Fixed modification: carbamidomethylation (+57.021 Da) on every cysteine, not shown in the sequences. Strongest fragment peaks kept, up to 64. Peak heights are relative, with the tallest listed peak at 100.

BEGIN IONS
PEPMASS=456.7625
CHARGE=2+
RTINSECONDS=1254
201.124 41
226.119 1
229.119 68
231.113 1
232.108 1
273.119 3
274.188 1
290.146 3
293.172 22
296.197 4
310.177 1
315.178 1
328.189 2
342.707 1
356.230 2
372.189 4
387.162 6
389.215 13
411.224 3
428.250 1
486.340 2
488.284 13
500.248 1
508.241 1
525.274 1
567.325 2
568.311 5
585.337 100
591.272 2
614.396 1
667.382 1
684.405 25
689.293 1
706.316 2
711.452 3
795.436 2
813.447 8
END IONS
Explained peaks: [(201.12, "a(2)"), (229.12, "b(2)"), (273.12, "y(2)-NH3"), (290.15, "y(2)"), (293.17, "y(5)^2"), (296.20, "internal VPV"), (310.18, "b(3)-H2O"), (328.19, "b(3)"), (342.71, "y(6)^2"), (372.19, "y(3)-NH3"), (389.22, "y(3)"), (411.22, "internal PVVD"), (488.28, "y(4)"), (567.33, "y(5)-H2O"), (568.31, "y(5)-NH3"), (585.34, "y(5)"), (667.38, "y(6)-NH3"), (684.41, "y(6)"), (795.44, "y(7)-H2O"), (813.45, "y(7)")]
Call: VEVPVVDR (99%)
Elemental formula: C40H69N11O13 | Error: +3.1 ppm | Intensity explained: 91% | Cleavages seen: 6 of 7 | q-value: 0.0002 | Order not shown by the fragments: D7-R8

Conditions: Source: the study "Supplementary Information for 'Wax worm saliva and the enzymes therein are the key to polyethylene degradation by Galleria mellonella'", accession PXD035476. The sample analysed here came from Galleria mellonella. Sample conditions: material: saliva; time: larva; medium: beeswax. The proteins underwent trypsin digestion. The instrument was Q Exactive HF.